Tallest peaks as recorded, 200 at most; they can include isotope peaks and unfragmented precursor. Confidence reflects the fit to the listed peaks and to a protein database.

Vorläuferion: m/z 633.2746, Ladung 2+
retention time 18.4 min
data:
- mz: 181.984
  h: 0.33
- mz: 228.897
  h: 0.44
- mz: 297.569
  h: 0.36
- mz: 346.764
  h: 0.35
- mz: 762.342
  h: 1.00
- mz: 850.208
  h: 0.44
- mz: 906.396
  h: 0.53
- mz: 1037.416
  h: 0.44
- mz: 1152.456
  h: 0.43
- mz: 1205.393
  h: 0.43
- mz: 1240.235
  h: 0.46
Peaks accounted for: 762.342: y6; 906.396: y8 +GS; 1037.416: y9 +M; 1152.456: y10 +D
First choice: IDMGSPNMNMR (fairly confident, 90%)
Chemical formula: C49H84N16O17S3 | Calculated mass: 1264.5362 Da | Share of listed intensity explained: 46% | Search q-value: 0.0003 | Protein match: Glutamine--tRNA ligase (CPZ25_004265, A0A4P9C544)

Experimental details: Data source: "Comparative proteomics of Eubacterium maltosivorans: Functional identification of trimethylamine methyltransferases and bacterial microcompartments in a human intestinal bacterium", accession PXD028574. Taxonomy: Eubacterium maltosivorans. Enzymatic digestion was performed using trypsin. The instrument in this experiment was Orbitrap Exploris 480; ions were fragmented by HCD.